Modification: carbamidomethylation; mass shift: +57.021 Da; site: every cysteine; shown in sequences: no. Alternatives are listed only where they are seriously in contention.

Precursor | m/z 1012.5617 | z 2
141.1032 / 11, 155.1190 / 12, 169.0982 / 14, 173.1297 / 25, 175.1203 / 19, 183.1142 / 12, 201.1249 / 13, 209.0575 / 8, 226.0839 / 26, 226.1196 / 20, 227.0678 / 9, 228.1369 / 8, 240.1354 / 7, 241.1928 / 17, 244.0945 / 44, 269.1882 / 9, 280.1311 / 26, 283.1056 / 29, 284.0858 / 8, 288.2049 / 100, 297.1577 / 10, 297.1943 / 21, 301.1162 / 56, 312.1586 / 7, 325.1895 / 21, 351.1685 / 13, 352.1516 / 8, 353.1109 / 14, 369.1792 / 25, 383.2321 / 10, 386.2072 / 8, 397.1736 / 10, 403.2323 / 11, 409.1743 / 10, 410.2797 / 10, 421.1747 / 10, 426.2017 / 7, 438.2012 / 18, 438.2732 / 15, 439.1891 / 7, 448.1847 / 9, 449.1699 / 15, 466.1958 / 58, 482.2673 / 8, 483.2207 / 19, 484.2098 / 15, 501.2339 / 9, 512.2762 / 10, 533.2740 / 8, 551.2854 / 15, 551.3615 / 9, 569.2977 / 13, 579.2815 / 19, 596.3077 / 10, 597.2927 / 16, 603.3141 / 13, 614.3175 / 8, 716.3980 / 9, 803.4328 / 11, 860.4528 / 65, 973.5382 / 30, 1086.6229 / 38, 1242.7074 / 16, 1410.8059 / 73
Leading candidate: SLNEGLPAGVLIGSLAEDLR - near certain
Chemical formula: C88H150N24O30
Mass error: +6.9 ppm
Matched intensity: 66%
Protein: Protocadherin-20 (PCDH20, Q8N6Y1)
Location: 71-90
Organism: Homo sapiens
Stretches of unproven order: S1-L2, N3-G5, P7-A8, G9-V10, A16-E17
Peak labels: internal PA-CO 141.1032, internal PA 169.0982, a2 173.1297, y1 175.1203, b2-H2O 183.1142, b2 201.1249, internal NE-H2O 226.0839, internal PAG 226.1196, internal LN 228.1369, internal NE 244.0945, internal NEG-H2O 283.1056, y2 288.2049, b3-H2O 297.1577, internal NEG 301.1162, internal PAGV 325.1895, y3-NH3 386.2072, y3 403.2323, b4-H2O 426.2017, internal PAGVL 438.2732, b5-H2O 483.2207, b5-NH3 484.2098, b5 501.2339, internal PAGVLI 551.3615, b6-H2O 596.3077, b6-NH3 597.2927, y5 603.3141, b6 614.3175, y6 716.3980, y7 803.4328, y8 860.4528, y9 973.5382, y10 1086.6229, y12 1242.7074, y14 1410.8059

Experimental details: The sample was sourced from Homo sapiens. Acquired with HCD fragmentation.